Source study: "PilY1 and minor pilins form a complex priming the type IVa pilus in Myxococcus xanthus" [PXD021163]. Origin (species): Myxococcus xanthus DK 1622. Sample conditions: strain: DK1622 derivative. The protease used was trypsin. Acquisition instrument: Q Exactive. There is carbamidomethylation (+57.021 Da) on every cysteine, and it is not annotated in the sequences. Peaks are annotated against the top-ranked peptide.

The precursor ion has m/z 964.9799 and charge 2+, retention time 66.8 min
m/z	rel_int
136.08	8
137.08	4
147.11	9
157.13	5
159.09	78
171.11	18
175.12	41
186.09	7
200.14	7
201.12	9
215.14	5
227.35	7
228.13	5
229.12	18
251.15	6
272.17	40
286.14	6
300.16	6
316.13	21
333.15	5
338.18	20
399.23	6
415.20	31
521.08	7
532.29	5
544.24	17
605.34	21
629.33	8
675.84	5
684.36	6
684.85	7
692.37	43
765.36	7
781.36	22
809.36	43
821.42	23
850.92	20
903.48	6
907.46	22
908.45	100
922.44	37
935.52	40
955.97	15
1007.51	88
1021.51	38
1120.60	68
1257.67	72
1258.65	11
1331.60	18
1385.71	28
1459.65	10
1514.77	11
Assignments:
y8 908.45
y9 1007.51
immonium W 159.09
y11 1257.67
y10 1120.60
b6 809.36
y6 692.37
y1 175.12
b8 1021.51
b7 922.44
b3 415.20
y12 1385.71
y7 821.42
a6 781.36
y15^2+ 907.46
y5 605.34
int(WE) 316.13
y14^2+ 850.92
y2 338.18
int(AV) 171.11
b2 229.12
b4 544.24
precursor-H2O^2+ 955.97
y13 1514.77
a2 201.12
immonium Y 136.08
y11^2+ 629.33
y12-NH3^2+ 684.85
int(HL) 251.15
y12-H2O^2+ 684.36
Ranked matches:
#1 DLWEQHLVSESPAVYR: 0.99
Mass error: +1.3 ppm
Intensity explained: 81%
Backbone bonds with an ion: 13 of 15
Source protein: DNA repair protein (MXAN_3572, Q1D6G1)
Observed mass: 1927.945 Da
Order not shown by the fragments: P12-V14